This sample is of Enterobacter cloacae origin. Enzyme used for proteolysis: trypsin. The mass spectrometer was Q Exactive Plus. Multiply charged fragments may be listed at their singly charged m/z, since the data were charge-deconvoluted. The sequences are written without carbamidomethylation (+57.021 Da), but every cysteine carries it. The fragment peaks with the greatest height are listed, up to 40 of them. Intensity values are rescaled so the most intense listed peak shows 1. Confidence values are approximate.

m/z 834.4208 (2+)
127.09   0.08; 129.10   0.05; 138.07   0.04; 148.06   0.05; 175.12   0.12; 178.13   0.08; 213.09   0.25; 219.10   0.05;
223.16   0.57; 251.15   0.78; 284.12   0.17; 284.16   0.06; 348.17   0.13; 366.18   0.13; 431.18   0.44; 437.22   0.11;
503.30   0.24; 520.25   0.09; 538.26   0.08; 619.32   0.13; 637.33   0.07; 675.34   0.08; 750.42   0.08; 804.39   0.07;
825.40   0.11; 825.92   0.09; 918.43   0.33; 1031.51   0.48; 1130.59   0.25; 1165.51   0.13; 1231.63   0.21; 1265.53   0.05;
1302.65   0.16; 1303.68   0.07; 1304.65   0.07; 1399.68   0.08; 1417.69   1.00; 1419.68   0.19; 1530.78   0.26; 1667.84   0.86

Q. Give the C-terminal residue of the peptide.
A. Arginine, written R.

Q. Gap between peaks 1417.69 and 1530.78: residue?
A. Observed difference: 113.09. Matching residue: leucine or isoleucine (L/I). Residue mass: 113.08.

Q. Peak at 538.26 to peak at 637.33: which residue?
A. A residue mass of 99.07, that of valine (V), matches the observed gap of 99.07.

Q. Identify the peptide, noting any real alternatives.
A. HLN(deam)ATVINEGDINTR
Assignment confidence: high, 99%
Lower-ranked matches: none found

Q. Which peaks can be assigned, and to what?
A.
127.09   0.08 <?>; 129.10   0.05 <?>; 138.07   0.04 <?>; 148.06   0.05 <?>; 175.12   0.12 <y1>; 178.13   0.08 <?>; 213.09   0.25 <?>; 219.10   0.05 <?>;
223.16   0.57 <a2>; 251.15   0.78 <b2>; 284.12   0.17 <?>; 284.16   0.06 <?>; 348.17   0.13 <b3-18>; 366.18   0.13 <b3>; 431.18   0.44 <?>; 437.22   0.11 <b4>;
503.30   0.24 <y4>; 520.25   0.09 <b5-18>; 538.26   0.08 <b5>; 619.32   0.13 <b6-18>; 637.33   0.07 <b6>; 675.34   0.08 <y6>; 750.42   0.08 <b7>; 804.39   0.07 <y7>;
825.40   0.11 <?>; 825.92   0.09 <p-17^2>; 918.43   0.33 <y8>; 1031.51   0.48 <y9>; 1130.59   0.25 <y10>; 1165.51   0.13 <?>; 1231.63   0.21 <y11>; 1265.53   0.05 <?>;
1302.65   0.16 <y12>; 1303.68   0.07 <?>; 1304.65   0.07 <?>; 1399.68   0.08 <y13-18>; 1417.69   1.00 <y13>; 1419.68   0.19 <?>; 1530.78   0.26 <y14>; 1667.84   0.86 <p>

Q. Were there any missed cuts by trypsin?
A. None were missed.

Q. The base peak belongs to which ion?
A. The identity of the m/z 1417.69 peak is y13: the last 13 residues (NATVINEGDINTR), charge 1+.